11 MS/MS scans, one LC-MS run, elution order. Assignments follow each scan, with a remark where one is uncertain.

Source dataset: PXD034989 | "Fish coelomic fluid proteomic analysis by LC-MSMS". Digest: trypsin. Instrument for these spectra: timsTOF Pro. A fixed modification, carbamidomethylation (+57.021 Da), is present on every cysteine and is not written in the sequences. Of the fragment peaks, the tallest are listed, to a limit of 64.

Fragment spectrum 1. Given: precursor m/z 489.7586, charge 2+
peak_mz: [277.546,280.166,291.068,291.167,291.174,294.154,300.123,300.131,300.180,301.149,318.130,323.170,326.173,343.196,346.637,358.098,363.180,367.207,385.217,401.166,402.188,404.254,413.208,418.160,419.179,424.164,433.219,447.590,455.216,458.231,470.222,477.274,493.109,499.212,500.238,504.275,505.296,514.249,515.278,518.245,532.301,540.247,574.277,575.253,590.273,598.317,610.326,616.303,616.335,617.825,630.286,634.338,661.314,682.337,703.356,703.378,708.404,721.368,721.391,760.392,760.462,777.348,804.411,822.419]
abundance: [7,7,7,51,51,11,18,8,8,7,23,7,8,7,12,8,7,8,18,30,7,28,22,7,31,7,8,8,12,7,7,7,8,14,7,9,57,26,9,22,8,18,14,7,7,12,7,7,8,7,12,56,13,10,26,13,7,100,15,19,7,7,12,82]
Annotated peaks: 291.167 y3 | 318.130 int. TSE | 404.254 y4 | 419.179 int. TSET | 505.296 y5 | 616.335 y6-H2O | 634.338 y6 | 703.356 y7-H2O | 721.368 y7 | 804.411 y8-H2O | 822.419 y8
Interpretation: GVTSETISGK
Chance of being right: 0.98
Molecular formula: C40H71N11O17
Cleavages seen: 6 of 9
Observed mass: 977.503 Da

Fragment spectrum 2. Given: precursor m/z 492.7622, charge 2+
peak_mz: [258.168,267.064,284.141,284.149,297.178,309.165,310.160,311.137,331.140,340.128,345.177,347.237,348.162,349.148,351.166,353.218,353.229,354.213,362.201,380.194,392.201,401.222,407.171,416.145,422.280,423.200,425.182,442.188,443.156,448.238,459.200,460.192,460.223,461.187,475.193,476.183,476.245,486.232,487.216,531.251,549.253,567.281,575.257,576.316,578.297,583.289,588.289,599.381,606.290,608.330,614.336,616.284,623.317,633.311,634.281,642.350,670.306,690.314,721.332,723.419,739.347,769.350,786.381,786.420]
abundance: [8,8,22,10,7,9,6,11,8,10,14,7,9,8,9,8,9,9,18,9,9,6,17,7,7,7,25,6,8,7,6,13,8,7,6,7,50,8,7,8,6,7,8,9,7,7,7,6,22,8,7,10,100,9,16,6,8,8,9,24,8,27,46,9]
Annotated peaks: 331.140 int. FNS-H2O | 345.177 y3-NH3 | 349.148 int. FNS | 362.201 b3 | 425.182 int. YFN | 476.245 y4 | 606.290 b5-NH3 | 623.317 b5 | 769.350 y6-NH3 | 786.381 y6
Interpretation: VVYFNSQK
Chance of being right: 0.60
Other contenders: none of these, 0.40
Observed mass: 983.510 Da

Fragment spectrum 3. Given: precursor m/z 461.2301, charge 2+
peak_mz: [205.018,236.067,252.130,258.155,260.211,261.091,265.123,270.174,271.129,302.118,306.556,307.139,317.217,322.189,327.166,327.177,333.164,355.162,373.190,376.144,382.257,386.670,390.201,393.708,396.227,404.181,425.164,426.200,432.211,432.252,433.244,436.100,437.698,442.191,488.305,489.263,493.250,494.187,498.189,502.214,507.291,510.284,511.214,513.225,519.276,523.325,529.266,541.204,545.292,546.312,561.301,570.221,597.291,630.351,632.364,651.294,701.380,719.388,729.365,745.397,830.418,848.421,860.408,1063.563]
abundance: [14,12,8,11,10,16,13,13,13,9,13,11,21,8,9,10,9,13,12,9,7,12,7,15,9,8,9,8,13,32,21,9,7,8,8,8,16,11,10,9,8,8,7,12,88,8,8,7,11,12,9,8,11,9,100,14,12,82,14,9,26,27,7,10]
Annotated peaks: 317.217 y3 | 432.252 y4 | 519.276 y5 | 632.364 y6 | 701.380 y7-H2O | 719.388 y7
Interpretation: DSSLSDGIK
Chance of being right: 0.90
Molecular formula: C37H64N10O17
Cleavages seen: 5 of 8
Observed mass: 920.446 Da

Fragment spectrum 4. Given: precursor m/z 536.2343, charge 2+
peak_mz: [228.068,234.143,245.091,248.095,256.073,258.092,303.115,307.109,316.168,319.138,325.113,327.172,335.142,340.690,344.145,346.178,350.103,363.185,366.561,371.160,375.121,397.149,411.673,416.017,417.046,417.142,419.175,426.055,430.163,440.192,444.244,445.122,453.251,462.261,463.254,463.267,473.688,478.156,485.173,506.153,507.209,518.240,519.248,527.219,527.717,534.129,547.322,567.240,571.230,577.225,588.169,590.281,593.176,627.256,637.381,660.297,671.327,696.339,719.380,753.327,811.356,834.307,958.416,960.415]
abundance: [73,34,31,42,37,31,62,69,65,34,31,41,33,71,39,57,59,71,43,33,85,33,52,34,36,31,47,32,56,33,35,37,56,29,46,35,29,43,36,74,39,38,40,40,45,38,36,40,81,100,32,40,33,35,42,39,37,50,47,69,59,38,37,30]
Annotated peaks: 234.143 y2 | 245.091 b2-NH3 | 319.138 b3 | 363.185 y3 | 444.244 y4-H2O | 527.219 precursor-H2O++ | 527.717 precursor-NH3++ | 593.176 b5-NH3 | 753.327 y6
Interpretation: NFGCMVESK
Chance of being right: 0.60
Other contenders: none of these, 0.40
Observed mass: 1070.454 Da

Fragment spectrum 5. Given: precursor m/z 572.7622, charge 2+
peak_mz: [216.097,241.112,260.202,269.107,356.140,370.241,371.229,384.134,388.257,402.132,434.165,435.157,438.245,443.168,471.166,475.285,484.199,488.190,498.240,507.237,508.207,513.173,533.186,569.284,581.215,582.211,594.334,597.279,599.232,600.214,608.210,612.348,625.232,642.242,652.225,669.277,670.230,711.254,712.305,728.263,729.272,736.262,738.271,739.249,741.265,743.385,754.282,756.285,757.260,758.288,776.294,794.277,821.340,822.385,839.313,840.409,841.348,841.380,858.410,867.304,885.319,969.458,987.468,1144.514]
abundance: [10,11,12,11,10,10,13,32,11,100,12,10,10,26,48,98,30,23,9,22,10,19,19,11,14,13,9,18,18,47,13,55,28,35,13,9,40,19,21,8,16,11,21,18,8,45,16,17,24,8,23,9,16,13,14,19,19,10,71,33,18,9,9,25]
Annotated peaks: no assignments
Interpretation: no peptide assigned
Observed mass: 1143.510 Da

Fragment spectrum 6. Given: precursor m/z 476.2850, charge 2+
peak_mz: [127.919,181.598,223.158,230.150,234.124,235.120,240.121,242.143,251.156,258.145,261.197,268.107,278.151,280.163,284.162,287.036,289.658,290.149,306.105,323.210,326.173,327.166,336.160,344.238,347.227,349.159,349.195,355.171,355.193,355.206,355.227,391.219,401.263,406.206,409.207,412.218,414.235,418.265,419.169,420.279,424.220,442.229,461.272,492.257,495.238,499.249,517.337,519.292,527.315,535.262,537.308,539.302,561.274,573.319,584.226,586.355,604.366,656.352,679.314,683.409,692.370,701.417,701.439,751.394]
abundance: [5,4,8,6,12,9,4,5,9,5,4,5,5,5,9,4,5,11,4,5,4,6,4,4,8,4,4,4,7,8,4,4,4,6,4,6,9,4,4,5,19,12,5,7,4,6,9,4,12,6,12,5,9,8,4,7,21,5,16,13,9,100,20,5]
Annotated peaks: 223.158 a2 | 442.229 int. PSEK | 517.337 y4 | 586.355 y5-H2O | 604.366 y5 | 683.409 y6-H2O | 692.370 b6 | 701.417 y6
Interpretation: IHPSEKLK
Chance of being right: 0.70
Other contenders: none of these, 0.30
Observed mass: 950.555 Da

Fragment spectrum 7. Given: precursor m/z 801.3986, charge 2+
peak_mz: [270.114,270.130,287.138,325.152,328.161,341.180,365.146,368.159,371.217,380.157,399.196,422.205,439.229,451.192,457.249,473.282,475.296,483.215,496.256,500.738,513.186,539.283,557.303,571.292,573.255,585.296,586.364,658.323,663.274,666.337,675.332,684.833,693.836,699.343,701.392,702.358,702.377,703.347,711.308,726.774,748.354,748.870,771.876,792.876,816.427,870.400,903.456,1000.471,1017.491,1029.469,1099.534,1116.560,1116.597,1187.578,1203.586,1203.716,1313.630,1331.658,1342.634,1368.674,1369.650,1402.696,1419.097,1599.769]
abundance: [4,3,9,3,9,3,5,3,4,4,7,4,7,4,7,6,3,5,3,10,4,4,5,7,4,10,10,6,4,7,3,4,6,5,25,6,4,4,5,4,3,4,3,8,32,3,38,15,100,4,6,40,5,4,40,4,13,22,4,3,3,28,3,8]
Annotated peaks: 328.161 b4 | 585.296 y12-H2O++ | 666.337 y14++ | 699.343 b8-NH3 | 702.358 y7 | 792.876 precursor-NH3++ | 1187.578 y12 | 1313.630 y14-H2O | 1331.658 y14 | 1402.696 y15
Interpretation: QAAGSTSLPSTNGSPAR
Chance of being right: 0.30
Other contenders: none of these, 0.70
Observed mass: 1600.783 Da

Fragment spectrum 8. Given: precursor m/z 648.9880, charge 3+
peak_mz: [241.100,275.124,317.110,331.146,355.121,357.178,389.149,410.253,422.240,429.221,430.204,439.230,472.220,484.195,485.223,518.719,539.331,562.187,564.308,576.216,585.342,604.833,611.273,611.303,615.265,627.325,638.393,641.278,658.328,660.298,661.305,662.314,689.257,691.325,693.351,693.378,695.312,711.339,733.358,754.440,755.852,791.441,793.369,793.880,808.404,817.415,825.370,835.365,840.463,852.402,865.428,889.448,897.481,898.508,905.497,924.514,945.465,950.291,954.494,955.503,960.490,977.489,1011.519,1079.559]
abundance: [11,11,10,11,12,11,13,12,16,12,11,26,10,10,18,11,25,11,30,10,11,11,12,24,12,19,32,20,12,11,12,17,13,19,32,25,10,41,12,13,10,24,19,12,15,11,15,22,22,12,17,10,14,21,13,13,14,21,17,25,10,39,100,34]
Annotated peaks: 317.110 int. GGSD | 357.178 int. DVAA | 389.149 int. ECV | 539.331 y5 | 638.393 y6 | 691.325 y14-H2O++ | 755.852 y15-H2O++ | 793.369 y16++ | 835.365 b7 | 840.463 y8 | 897.481 y9 | 954.494 y10 | 1011.519 y11
Interpretation: VFIGEECVGGGSDVAALHK
Chance of being right: 0.90
Molecular formula: C84H133N23O28S
Cleavages seen: 8 of 18
Observed mass: 1943.942 Da

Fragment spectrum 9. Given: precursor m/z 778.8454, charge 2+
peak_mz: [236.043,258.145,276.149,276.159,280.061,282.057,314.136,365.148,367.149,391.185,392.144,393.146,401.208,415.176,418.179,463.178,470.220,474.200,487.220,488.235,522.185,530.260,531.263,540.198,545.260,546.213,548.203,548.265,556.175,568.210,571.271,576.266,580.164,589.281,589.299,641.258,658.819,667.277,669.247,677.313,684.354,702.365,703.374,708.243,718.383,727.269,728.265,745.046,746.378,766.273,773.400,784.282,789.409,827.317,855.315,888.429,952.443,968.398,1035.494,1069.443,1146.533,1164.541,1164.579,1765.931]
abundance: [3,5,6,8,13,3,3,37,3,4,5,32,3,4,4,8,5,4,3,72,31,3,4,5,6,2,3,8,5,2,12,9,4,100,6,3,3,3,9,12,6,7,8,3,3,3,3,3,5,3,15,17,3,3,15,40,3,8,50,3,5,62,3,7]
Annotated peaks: no assignments
Interpretation: no reliable match
Observed mass: 1555.676 Da

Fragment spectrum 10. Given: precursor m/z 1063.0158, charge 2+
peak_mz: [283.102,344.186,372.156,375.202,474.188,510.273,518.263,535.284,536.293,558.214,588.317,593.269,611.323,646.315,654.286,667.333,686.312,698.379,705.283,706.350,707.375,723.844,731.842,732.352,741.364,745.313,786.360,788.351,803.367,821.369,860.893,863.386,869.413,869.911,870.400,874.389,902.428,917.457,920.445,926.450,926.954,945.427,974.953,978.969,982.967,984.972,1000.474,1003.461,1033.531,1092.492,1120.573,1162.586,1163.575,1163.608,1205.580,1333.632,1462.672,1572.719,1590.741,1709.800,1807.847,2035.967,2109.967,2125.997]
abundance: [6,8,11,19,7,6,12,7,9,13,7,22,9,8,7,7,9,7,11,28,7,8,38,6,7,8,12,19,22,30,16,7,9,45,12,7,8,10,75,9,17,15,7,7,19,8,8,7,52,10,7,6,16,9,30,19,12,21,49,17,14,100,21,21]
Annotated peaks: 588.317 b5-H2O | 646.315 b6-NH3 | 731.842 y11++ | 902.428 b8-H2O | 920.445 b8 | 945.427 y7 | 1033.531 b9 | 1092.492 y8 | 1162.586 b10-H2O | 1163.575 b10-NH3 | 1205.580 y9 | 1333.632 y10 | 1462.672 y11
Interpretation: LHLQNGEQLFHCKVCNK
Chance of being right: 0.55
Other contenders: none of these, 0.45
Observed mass: 2124.017 Da

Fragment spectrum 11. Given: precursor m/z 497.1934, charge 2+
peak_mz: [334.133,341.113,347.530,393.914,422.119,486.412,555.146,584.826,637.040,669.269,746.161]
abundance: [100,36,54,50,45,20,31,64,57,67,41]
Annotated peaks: no assignments
Interpretation: no reliable match
Observed mass: 992.372 Da